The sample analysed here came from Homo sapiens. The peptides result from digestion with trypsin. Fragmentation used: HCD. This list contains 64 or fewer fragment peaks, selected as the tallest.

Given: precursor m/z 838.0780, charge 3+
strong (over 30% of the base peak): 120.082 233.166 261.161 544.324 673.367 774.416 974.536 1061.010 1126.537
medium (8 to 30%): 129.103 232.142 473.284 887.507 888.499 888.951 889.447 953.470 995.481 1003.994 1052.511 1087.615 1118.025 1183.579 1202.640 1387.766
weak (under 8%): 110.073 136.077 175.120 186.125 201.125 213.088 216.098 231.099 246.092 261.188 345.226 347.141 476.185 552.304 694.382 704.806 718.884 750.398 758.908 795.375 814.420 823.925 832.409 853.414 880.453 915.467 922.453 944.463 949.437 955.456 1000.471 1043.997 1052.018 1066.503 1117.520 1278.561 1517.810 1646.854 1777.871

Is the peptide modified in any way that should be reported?
No modifications to list.

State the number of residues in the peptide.
It has 22 residues.

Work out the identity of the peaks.
175.120 -> y1 | 232.142 -> y2 | 345.226 -> y3 | 473.284 -> y4 | 544.324 -> y5 | 673.367 -> y6 | 774.416 -> y7 | 887.507 -> y8 | 974.536 -> y9 | 1087.615 -> y10 | 1202.640 -> y11 | 1387.766 -> y13 | 694.382 -> y13++ | 758.908 -> y14++ | 888.951 -> y16++ | 953.470 -> y17++ | 1003.994 -> y18++ | 1061.010 -> y19++ | 1126.537 -> y20++ | 261.161 -> b2 | 750.398 -> y14-NH3++ | 814.420 -> y15-H2O++ | 944.463 -> y17-H2O++ | 995.481 -> y18-NH3++ | 1052.018 -> y19-H2O++ | 1052.511 -> y19-NH3++ | 1118.025 -> y20-NH3++ | 233.166 -> a2 | 832.409 -> prec-NH3+++ | 186.125 -> internal GK | 201.125 -> internal LS | 213.088 -> internal TE-H2O | 216.098 -> internal NT | 231.099 -> internal TE | 246.092 -> internal MN | 347.141 -> internal MNT | 476.185 -> internal MNTE | 120.082 -> imm F | 889.447 -> y16++ M+1

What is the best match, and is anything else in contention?
1) FLMNTEMEEGKDLSLTEAQIGR, firm

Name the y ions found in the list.
y1, y2, y3, y4, y5, y6, y7, y8, y9, y10, y11, y13, y14, y16, y17, y18, y19 and y20.